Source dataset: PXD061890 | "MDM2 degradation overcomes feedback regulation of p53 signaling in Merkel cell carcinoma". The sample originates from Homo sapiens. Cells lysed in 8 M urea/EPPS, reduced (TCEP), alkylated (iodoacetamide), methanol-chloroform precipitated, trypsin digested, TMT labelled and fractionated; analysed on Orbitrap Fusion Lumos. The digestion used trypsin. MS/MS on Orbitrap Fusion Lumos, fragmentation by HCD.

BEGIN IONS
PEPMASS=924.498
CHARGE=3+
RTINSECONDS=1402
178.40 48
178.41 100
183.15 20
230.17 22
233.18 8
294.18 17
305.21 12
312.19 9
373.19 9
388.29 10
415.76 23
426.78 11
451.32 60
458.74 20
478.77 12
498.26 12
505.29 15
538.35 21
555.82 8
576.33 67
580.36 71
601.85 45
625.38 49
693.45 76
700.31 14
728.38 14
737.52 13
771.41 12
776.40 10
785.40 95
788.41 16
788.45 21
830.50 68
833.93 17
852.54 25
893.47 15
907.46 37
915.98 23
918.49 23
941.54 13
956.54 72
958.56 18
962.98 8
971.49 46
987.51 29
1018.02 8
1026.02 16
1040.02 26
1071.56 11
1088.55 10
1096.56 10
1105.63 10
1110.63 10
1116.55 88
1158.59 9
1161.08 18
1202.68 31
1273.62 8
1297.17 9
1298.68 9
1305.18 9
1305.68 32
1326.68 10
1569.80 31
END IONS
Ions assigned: y1 (451.32), y2 (580.36), y3 (693.45), y4 (830.50), y4++ (415.76), y5 (958.56), y6 (1105.63), y7 (1202.68), y7++ (601.85), b1 (737.52), b2 (852.54), b2++ (426.78), b4 (1110.63), b4++ (555.82), b9++ (728.38), b10 (1569.80), b10++ (785.40), b11++ (833.93), b12++ (907.46), b13++ (971.49), b14++ (1040.02), b15++ (1096.56), b16++ (1161.08), y5-NH3 (941.54), b10-H2O++ (776.40), b13-NH3++ (962.98), precursor-H2O+++ (918.49), int PFQ (373.19), tag ion (305.21)
Top hit: [TMTpro]-K[TMTpro]DEESGGGSNPFQHLEK[TMTpro]
Confidence: high, 99%
From protein: Coatomer subunit gamma-1 (COPG1, Q9Y678); Taxon: Homo sapiens; Observed mass: 2770.472 Da; Residues whose order the peaks leave open: S5-S9
Likely also present: [TMTpro]-EAAPDAGAEPITADSDPAYSSK[TMTpro], 3+, precursor 924.47. Ions: b2 (505.29), y2 (538.35), b3 (576.33), y3 (625.38), b5 (788.41), y4 (788.45), y6 (956.54), b8 (987.51), y7 (1071.56), b9 (1116.55), y8 (1158.59), y9 (1273.62), b11 (1326.68)